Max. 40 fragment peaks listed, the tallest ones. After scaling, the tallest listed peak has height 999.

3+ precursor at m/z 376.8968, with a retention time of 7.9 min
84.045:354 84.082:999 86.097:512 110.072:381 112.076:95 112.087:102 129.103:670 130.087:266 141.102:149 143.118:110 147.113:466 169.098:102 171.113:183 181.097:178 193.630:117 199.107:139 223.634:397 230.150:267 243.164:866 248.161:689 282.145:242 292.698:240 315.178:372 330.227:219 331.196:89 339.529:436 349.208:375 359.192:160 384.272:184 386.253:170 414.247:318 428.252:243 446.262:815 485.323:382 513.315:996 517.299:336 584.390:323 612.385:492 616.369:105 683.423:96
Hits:
1) TGRVVVAPTTK [99%]
Mods: none
Chemical formula: C49H89N15O15
Calculated mass: 1127.6663 Da
Matched intensity: 72%
Bond coverage: 8 of 10
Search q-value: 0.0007
Residues whose order the peaks leave open: T1-R3
Fragment ions:
* 84.082 = imm. K-NH3
* 112.087 = imm. R-NH3
* 129.103 = y1-H2O
* 130.087 = y1-NH3
* 141.102 = int AP-CO
* 143.118 = int VA-CO
* 147.113 = y1
* 169.098 = int AP
* 171.113 = int VA
* 181.097 = int PT-H2O
* 199.107 = int PT
* 223.634 = y4^2+
* 230.150 = y2-H2O
* 248.161 = y2
* 315.178 = b3
* 331.196 = y3-H2O
* 349.208 = y3
* 386.253 = a4
* 414.247 = b4
* 428.252 = y4-H2O
* 446.262 = y4
* 485.323 = a5
* 513.315 = b5
* 517.299 = y5
* 584.390 = a6
* 612.385 = b6
* 616.369 = y6
* 683.423 = b7

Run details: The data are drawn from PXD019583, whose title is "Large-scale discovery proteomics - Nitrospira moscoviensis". Organism: Nitrospira moscoviensis. Sample details: strain: M-1; genome: NZ_CP011801.1; material: cells; medium: NOB mineral salts medium with nitrite; setting: membrane bioreactor, steady state; extract: membrane protein fraction (DDM solubilised). The protein sample was treated with trypsin for digestion. Acquired on Q Exactive.